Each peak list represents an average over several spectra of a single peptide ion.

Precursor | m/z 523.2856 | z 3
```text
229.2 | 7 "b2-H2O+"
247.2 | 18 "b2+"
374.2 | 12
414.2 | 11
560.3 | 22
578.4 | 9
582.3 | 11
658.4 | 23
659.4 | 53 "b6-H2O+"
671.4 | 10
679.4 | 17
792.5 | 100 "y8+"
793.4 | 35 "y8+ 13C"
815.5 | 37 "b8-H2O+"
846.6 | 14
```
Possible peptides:
* VFTEVTVGGPL(+6.02)SNNK, probability 60%

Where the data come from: The biological material was derived from Escherichia coli. The peptide ions were fragmented by HCD. Fragment tolerance: 0.5 m/z.